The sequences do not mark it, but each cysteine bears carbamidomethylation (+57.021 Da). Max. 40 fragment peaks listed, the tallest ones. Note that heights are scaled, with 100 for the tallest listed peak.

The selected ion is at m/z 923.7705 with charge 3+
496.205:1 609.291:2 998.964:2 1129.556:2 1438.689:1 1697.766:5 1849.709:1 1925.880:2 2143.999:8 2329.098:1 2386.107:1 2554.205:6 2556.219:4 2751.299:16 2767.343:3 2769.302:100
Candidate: QSPAEIFADLGSDPVNGMTQHDVQGR (90%)
Formula: C116H181N35O42S; Calculated mass: 2768.2824 Da; Mass error: +2.6 ppm; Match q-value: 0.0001; Measured neutral mass: 2768.290 Da
Fragment matches:
1438.69 y13
1697.77 y16 +GSD
1925.88 y18 +DL
998.96 y19^2+ +A
2144.00 y20 +F
2386.11 y22 +EI
2554.21 y24 +PA
1129.56 b11
496.21 b5-NH3
609.29 b6-NH3
2769.30 precursor

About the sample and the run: The origin of the sample is Phytophthora nicotianae. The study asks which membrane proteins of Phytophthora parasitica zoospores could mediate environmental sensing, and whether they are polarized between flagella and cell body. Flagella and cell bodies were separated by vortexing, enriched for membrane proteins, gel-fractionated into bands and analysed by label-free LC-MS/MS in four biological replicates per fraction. Experimental condition: material: zoospore flagella membrane fraction; time: zoospore stage; medium: V8 liquid medium, then 2% water agar for 7 days, zoospores released in water; extract: membrane-enriched (Mem-PER), SDS-PAGE gel band in-gel tryptic digest. Digestion enzyme: trypsin. Measurements were performed with timsTOF Pro as the instrument.